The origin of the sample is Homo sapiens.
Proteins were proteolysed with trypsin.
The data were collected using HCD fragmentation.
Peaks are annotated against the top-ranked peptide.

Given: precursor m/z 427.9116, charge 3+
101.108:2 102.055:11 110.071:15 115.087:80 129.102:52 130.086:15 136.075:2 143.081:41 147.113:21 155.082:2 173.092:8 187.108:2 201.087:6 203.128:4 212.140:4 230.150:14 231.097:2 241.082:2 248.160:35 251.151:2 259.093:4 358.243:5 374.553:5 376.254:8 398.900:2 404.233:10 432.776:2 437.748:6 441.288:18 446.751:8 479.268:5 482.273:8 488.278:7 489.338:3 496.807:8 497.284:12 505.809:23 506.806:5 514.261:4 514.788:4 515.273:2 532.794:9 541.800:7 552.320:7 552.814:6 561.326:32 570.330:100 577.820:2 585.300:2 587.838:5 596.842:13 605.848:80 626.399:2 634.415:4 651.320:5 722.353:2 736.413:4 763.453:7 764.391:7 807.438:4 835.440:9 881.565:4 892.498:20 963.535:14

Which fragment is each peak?
101.108 = K immonium; 102.055 = E immonium; 110.071 = H immonium; 115.087 = a2; 129.102 = y1-H2O; 130.086 = y1-NH3; 143.081 = b2; 147.113 = y1; 173.092 = internal AE-CO; 201.087 = internal AE; 230.150 = y2-H2O; 231.097 = internal EE-CO; 241.082 = internal EE-H2O; 248.160 = y2; 251.151 = internal HL; 259.093 = internal EE; 358.243 = y3-H2O; 376.254 = y3; 404.233 = y10^3+; 432.776 = y7-NH3^2+; 441.288 = y7^2+; 489.338 = y4; 496.807 = y8-H2O^2+; 505.809 = y8^2+; 514.261 = internal EEVR; 561.326 = y9-H2O^2+; 570.330 = y9^2+; 596.842 = y10-H2O^2+; 605.848 = y10^2+; 626.399 = y5; 881.565 = y7

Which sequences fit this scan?
AAEEVRHLKTK
Assignment confidence: 90%